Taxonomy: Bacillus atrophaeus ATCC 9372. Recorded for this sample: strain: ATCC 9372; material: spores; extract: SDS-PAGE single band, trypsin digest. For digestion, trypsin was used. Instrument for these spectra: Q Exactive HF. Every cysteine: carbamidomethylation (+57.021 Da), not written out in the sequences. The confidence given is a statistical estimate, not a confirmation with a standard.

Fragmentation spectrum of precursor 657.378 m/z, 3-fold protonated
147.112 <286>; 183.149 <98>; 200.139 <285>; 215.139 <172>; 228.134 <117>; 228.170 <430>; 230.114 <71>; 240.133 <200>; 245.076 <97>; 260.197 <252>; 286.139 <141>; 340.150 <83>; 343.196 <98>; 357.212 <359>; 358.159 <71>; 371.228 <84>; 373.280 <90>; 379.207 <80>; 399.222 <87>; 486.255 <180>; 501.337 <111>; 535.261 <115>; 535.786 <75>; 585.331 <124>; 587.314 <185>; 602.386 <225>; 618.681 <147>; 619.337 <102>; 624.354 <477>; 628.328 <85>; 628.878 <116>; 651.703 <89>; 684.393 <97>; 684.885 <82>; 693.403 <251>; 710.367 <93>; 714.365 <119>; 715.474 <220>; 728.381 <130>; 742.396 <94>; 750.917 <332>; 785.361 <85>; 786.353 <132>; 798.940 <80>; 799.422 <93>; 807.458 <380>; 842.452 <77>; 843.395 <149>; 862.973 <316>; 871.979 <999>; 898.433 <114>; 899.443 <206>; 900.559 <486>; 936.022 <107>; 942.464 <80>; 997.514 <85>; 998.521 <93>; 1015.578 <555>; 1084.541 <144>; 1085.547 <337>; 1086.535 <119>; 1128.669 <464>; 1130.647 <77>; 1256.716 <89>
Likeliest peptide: VKEIDEKLDGQLTQLLK
P(correct): 99%
Also possible: n/a
Modified residues: none
Intensity explained: 71%
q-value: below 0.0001
Protein's organism: Bacillus atrophaeus
Precursor neutral mass: 1969.112 Da
Order not shown by the fragments: G10-Q11
What each peak is: 147.112 y(1); 260.197 y(2); 373.280 y(3); 501.337 y(4); 602.386 y(5); 715.474 y(6); 900.559 y(8); 1015.578 y(9); 1128.669 y(10); 628.878 y(11)^2; 693.403 y(12)^2; 750.917 y(13)^2; 807.458 y(14)^2; 871.979 y(15)^2; 936.022 y(16)^2; 624.354 y(16)^3; 228.170 b(2); 357.212 b(3); 585.331 b(5); 714.365 b(6); 842.452 b(7); 535.786 b(9)^2; 628.328 b(11)^2; 799.422 b(14)^2; 684.393 y(12)-H2O^2; 742.396 y(13)-NH3^2; 798.940 y(14)-NH3^2; 862.973 y(15)-H2O^2; 651.703 precursor-NH3^3; 215.139 internal LT; 230.114 internal TQ; 245.076 internal DE; 286.139 internal LDG; 340.150 internal EID-H2O; 343.196 internal QLT; 358.159 internal EID; 371.228 internal KEI; 486.255 internal KEID